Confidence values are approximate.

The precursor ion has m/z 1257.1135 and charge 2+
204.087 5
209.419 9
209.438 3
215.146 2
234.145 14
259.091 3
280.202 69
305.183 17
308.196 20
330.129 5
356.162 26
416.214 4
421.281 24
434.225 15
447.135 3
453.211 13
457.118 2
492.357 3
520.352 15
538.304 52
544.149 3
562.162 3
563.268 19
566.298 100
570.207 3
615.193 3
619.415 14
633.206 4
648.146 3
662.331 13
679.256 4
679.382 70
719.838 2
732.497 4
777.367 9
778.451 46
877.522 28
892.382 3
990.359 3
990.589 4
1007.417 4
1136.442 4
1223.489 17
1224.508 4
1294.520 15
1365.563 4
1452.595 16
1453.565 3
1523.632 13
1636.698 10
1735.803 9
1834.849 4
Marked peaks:
ion	m/z
y2	234.145
internal-EE	259.091
y3	305.183
internal-PPI	308.196
internal-DDV	330.129
b3	356.162
y4-H2O	416.214
internal-PPIL	421.281
y4	434.225
internal-SEDD	447.135
b4	453.211
internal-PPILV	520.352
a5	538.304
y5	563.268
b5	566.298
internal-PPILVV	619.415
y6	662.331
b6	679.382
y7	777.367
b7	778.451
b8	877.522
y8	892.382
b9	990.589
y9	1007.417
y10	1136.442
y11	1223.489
y12	1294.520
y13	1365.563
y14	1452.595
y15	1523.632
y16	1636.698
y17	1735.803
y18	1834.849
What it could be:
1) [Gln->pyro-Glu]-QFPPILVVLASAASEDDDVEEASK - 0.99
PTMs: cyclisation to pyroglutamate on the N-terminus; Elemental formula: C111H173N25O41; Monoisotopic mass: 2512.2221 Da; Precursor error: -3.8 ppm; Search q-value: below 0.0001; From protein: VWFA domain-containing protein (COL6A6, A0ABI7ZNB0); Species: Felis catus

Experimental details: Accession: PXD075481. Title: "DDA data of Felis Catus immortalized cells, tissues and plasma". Sample origin: Felis catus. The sample: material: brain tissue; health: healthy. Digest: trypsin. Note that the data were acquired on Q Exactive HF with HCD fragmentation.